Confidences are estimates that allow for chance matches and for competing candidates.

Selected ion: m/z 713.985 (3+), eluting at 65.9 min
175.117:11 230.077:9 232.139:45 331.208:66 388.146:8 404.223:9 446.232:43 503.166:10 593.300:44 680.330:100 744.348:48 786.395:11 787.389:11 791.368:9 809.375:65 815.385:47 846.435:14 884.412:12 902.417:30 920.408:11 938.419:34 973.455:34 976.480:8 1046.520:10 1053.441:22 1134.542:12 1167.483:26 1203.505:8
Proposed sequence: KLDGSNEASANDEESFDVGR (firm)
Modified residues: none
Formula: C86H134N26O38
Monoisotopic mass: 2138.9352 Da
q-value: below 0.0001
Protein: DNA-directed RNA polymerase I subunit RPA190 (RPA190, P10964)
Protein's organism: Saccharomyces cerevisiae
Precursor neutral mass: 2138.933 Da
Order taken from the database: K1-E7
Fragment assignments: y1 at 175.117, y2 at 232.139, y3 at 331.208, y4 at 446.232, y5 at 593.300, y6 at 680.330, y7 at 809.375, y8 at 938.419, y9 at 1053.441, y10 at 1167.483, b7 at 744.348, b8 at 815.385, b9 at 902.417, b10 at 973.455, y7-H2O at 791.368, y8-H2O at 920.408, b9-H2O at 884.412, a8 at 787.389, int(ND) at 230.077, int(GSNE) at 388.146

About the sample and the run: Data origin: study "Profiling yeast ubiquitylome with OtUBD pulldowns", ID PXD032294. Sample origin: Saccharomyces cerevisiae. Enzyme: trypsin. The measurements were made on Q Exactive.